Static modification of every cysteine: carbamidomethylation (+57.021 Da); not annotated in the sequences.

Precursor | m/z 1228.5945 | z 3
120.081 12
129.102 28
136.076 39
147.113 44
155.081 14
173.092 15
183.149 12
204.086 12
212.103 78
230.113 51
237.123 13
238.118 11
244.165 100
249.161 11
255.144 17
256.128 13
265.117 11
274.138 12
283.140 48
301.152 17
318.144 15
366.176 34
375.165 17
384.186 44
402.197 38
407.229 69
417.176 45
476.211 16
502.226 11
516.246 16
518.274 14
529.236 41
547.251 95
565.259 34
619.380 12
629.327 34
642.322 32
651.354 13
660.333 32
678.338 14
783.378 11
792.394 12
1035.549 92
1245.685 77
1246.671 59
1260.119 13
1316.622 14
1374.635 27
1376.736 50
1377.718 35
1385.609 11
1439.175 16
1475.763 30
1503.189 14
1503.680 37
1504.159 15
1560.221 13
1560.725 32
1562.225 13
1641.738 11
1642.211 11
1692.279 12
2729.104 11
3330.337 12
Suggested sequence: GATATYIEEDDVN(+0.98)NYSIHDVVMPLPGFDVIYPK
Confidence: 0.40
Lower-ranked matches: GATATYIEEDDVNN(+0.98)YSIHDVVMPLPGFDVIYPK [0.35]; GATATYIEEDDVNNYSIHDVVMPLPGFDVIYPK isolated at M+1 [0.15]
Assignments (best match):
120.081 12 Imm-F
129.102 28 y1-H2O
136.076 39 Imm-Y
147.113 44 y1
155.081 14 internal-PG
173.092 15 internal-AT
183.149 12 none
204.086 12 none
212.103 78 b3-H2O
230.113 51 b3
237.123 13 internal-TY-CO
238.118 11 none
244.165 100 y2
249.161 11 none
255.144 17 none
256.128 13 internal-TAT-H2O
265.117 11 internal-TY
274.138 12 internal-TAT
283.140 48 b4-H2O
301.152 17 b4
318.144 15 none
366.176 34 internal-IHD
375.165 17 none
384.186 44 b5-H2O
402.197 38 b5
407.229 69 y3
417.176 45 internal-PGFD
476.211 16 none
502.226 11 none
516.246 16 internal-PGFDV
518.274 14 y9^2+
529.236 41 none
547.251 95 b6-H2O
565.259 34 b6
619.380 12 y5
629.327 34 internal-PGFDVI
642.322 32 none
651.354 13 none
660.333 32 b7-H2O
678.338 14 b7
783.378 11 none
792.394 12 none
1035.549 92 y9
1245.685 77 y11
1246.671 59 none
1260.119 13 none
1316.622 14 none
1374.635 27 none
1376.736 50 y12
1377.718 35 none
1385.609 11 none
1439.175 16 y25^2+
1475.763 30 none
1503.189 14 none
1503.680 37 y26^2+
1504.159 15 none
1560.221 13 y27^2+
1560.725 32 y27^2+ isotope
1562.225 13 none
1641.738 11 none
1642.211 11 none
1692.279 12 y29^2+
2729.104 11 none
3330.337 12 none

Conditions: Organism of origin: Homo sapiens. Conditions of this sample: strain: primary erythroid progenitor (CFU-E) cells; material: whole cell lysate; clinical group: healthy donor; treatment: unstimulated, growth factor deprived; method: label-free LC-MS/MS, Q Exactive. The digest was prepared with trypsin. MS2 fragmentation method: HCD.